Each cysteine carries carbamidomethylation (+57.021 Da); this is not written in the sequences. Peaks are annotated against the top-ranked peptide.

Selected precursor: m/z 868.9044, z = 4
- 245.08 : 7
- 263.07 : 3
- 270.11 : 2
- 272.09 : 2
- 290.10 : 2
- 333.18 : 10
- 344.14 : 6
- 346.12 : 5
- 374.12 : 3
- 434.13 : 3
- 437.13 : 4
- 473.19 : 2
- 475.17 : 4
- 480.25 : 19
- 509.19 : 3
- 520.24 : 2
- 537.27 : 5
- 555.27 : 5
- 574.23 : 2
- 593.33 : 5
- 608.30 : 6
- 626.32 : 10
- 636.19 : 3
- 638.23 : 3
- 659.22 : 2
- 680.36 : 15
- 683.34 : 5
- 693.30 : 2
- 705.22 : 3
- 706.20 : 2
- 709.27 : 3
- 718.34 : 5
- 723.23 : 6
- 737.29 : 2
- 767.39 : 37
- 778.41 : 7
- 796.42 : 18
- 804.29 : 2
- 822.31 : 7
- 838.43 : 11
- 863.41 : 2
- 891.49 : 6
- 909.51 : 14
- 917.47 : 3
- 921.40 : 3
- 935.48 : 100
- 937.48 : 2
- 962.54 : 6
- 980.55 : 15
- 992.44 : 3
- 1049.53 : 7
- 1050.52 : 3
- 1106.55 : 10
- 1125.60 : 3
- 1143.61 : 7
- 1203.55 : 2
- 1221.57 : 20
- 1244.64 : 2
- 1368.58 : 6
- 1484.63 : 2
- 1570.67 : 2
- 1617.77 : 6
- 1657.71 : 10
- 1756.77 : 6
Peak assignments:
- internal-ED, 245.08
- internal-DM[+15.9949], 263.07
- b3-H2O, 270.11
- internal-SSD-H2O, 272.09
- internal-SSD, 290.10
- y3, 333.18
- internal-DEV, 344.14
- internal-TED, 346.12
- internal-EDE, 374.12
- internal-M[+15.9949]N[+0.9840]GN, 434.13
- internal-EDEV, 473.19
- internal-TEDE, 475.17
- y4, 480.25
- internal-YTED, 509.19
- b6-H2O, 537.27
- b6, 555.27
- y5, 593.33
- b7-H2O, 608.30
- b7, 626.32
- y6, 680.36
- b8, 683.34
- y7, 767.39
- b9-H2O, 778.41
- b9, 796.42
- y8, 838.43
- b10-H2O, 891.49
- b10, 909.51
- y9-H2O, 917.47
- y9, 935.48
- b11-H2O, 962.54
- b11, 980.55
- y10, 1049.53
- y11, 1106.55
- b12-H2O, 1125.60
- b12, 1143.61
- y12-H2O, 1203.55
- y12, 1221.57
- b13, 1244.64
- y15, 1570.67
- b16, 1617.77
- y16, 1657.71
- y17, 1756.77
Proposed sequence: ASEGPLAGILAYTEDEVVSSDM[+15.9949]N[+0.9840]GNPASSIFDAK (0.98)
PTMs: oxidation on M22 and deamidation on N23; Matched intensity: 86%; Protein match: Glyceraldehyde-3-phosphate dehydrogenase (GPD, Q8WZN0); Precursor neutral mass: 3471.588 Da; Order not shown by the fragments: A1-L6, E14-E16, S20-M22, D32-K34

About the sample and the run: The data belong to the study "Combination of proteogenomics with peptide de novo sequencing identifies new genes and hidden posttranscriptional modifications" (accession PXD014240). Organism: Sordaria macrospora. Sample details: strain: R19027 (wild type); genotype: wild type; genome: PRJNA391581; material: mycelium; time: 7 days; medium: BMM liquid medium; method: trypsin digestion, pH 8. The proteins were cleaved with trypsin.